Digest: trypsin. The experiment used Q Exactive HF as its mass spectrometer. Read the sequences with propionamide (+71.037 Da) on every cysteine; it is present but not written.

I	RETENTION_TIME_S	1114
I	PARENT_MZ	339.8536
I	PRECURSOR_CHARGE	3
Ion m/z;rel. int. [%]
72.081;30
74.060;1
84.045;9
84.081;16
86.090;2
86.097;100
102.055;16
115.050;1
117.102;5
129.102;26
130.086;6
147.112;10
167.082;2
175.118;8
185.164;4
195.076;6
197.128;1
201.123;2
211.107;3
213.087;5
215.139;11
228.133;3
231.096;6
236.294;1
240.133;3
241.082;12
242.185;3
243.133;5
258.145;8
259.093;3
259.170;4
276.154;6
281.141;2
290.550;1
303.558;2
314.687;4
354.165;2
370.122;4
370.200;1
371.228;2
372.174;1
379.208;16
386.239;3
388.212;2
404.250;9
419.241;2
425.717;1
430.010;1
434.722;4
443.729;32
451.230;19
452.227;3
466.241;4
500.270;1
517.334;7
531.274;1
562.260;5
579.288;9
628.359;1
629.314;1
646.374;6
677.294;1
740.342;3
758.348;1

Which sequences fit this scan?
LEEELKEK, probability 99%

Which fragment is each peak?
y1 = 147.112 | y1(2+) = 74.060 | y2 = 276.154 | y3 = 404.250 | y4 = 517.334 | y4(2+) = 259.170 | y5 = 646.374 | y6(2+) = 388.212 | b2 = 243.133 | b3 = 372.174 | y1-H2O = 129.102 | y1-NH3 = 130.086 | y2-H2O = 258.145 | y3-H2O = 386.239 | y5-H2O = 628.359 | y5-H2O(2+) = 314.687 | y6-H2O(2+) = 379.208 | y7-H2O(2+) = 443.729 | b3-H2O = 354.165 | a2 = 215.139 | internal EE-CO = 231.096 | internal EE-H2O = 241.082 | internal LK = 242.185 | internal EE = 259.093 | internal ELK = 371.228 | internal EELK = 500.270 | imm. E-H2O = 84.045 | imm. K-NH3 = 84.081 | imm. L/I = 86.097 | imm. E = 102.055

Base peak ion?
The identity of the m/z 86.097 peak is imm. L/I: the immonium ion of leucine or isoleucine.

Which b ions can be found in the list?
b2 and b3.